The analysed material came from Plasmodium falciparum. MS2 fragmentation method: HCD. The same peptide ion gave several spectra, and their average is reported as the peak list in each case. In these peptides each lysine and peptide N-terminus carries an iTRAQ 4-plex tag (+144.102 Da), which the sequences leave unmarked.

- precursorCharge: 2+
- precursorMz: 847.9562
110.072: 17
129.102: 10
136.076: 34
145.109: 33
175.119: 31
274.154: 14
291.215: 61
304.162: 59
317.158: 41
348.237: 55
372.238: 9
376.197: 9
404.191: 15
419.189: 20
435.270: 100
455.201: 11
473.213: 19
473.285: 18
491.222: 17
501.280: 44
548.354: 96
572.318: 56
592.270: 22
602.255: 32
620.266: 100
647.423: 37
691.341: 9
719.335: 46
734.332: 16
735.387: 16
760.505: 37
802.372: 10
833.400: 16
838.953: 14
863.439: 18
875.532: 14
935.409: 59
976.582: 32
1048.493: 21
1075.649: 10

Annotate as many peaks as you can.
291.22 → y1 +K
348.24 → y2 +G
435.27 → y3 +S
548.35 → y4 +L
647.42 → y5 +V
760.51 → y6 +L
875.53 → y7 +D
976.58 → y8 +T
1075.65 → y9 +V
317.16 → b2 +GD
404.19 → b3 +S
491.22 → b4 +S
620.27 → b5 +E
719.34 → b6 +V
935.41 → b8 +TD
1048.49 → b9 +L
473.21 → b4-H2O
602.26 → b5-H2O
802.37 → b7-H2O
376.20 → a3
592.27 → a5
691.34 → a6
838.95 → precursor-H2O++
145.11 → cleaved tag

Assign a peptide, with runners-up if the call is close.
GDSSEVTDLVLSGK, 0.99

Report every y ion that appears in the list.
y1, y2, y3, y4, y5, y6, y7, y8 and y9.

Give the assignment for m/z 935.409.
It is b8 at m/z 935.409: the first 8 residues (GDSSEVTD), charge 1+.

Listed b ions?
b2, b3, b4, b5, b6, b8 and b9.